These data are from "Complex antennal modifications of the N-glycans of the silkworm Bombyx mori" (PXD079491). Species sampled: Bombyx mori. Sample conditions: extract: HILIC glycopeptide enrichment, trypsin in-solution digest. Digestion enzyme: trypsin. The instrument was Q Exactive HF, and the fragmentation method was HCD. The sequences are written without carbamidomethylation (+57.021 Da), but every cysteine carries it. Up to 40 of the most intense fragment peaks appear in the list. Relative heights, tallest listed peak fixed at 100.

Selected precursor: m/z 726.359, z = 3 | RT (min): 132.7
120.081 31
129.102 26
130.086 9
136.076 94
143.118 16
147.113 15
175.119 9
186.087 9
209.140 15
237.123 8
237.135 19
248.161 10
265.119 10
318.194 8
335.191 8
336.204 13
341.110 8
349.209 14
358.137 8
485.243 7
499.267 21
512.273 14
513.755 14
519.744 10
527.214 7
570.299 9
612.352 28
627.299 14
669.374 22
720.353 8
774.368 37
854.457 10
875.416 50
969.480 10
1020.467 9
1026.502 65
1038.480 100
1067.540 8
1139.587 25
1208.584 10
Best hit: HVVYLGGQDGIYTFDYTTK, 99%
Intensity explained: 95%; Cleavages seen: 16 of 18; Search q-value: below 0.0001; From protein: Ommochrome-binding protein-like (A0A8R2QZG2); Position in protein: 107-125; Observed mass: 2176.055 Da; Order not shown by the fragments: H1-V2, G7-Q8
Ions assigned: y1 (147.113), y2 (248.161), y3 (349.209), y4 (512.273), y5 (627.299), y6 (774.368), y7 (875.416), y8 (1038.480), y8^2+ (519.744), y10 (1208.584), b2 (237.135), b3 (336.204), b4 (499.267), b5 (612.352), b6 (669.374), b6^2+ (335.191), b8 (854.457), b9 (969.480), b9^2+ (485.243), b10 (1026.502), b10^2+ (513.755), b11 (1139.587), b11^2+ (570.299), y1-H2O (129.102), y1-NH3 (130.086), y8-H2O (1020.467), b3-H2O (318.194), a2 (209.140), precursor-H2O^3+ (720.353), internal-GQ (186.087), internal-YT-CO (237.123), internal-YT (265.119), internal-GGQD (358.137), internal-YTFD (527.214), immonium F (120.081), immonium Y (136.076)